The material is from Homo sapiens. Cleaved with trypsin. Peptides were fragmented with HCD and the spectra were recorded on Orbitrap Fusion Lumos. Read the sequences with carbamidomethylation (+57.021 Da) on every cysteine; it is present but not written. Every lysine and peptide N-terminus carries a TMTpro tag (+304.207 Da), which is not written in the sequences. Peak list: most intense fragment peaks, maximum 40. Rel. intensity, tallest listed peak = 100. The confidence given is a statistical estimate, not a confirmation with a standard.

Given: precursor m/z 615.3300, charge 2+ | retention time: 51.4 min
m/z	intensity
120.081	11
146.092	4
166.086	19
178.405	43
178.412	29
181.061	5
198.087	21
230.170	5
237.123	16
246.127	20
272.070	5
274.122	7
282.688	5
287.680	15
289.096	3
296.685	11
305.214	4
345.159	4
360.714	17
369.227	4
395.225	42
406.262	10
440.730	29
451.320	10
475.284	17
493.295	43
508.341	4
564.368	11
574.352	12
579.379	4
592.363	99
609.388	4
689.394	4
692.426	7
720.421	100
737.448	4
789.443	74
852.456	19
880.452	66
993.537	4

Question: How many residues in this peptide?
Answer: 8 amino acid residues.

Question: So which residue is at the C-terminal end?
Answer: F (phenylalanine).

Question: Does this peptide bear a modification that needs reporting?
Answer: No, nothing to report.

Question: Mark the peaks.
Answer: 120.081 = immonium F, 166.086 = y1, 237.123 = y2, 246.127 = int CI-CO, 274.122 = int CI, 289.096 = int QC, 305.214 = cleaved tag, 345.159 = int CIA, 406.262 = b1, 475.284 = b2-H2O, 493.295 = b2, 564.368 = a3, 574.352 = b3-H2O, 592.363 = b3, 692.426 = a4, 720.421 = b4, 852.456 = a5, 880.452 = b5, 993.537 = b6

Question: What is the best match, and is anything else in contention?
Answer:
- TSVQCIAF | 0.99

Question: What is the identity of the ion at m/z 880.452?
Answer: What appears at m/z 880.452 is b5, namely the first 5 residues (TSVQC), charge 1+.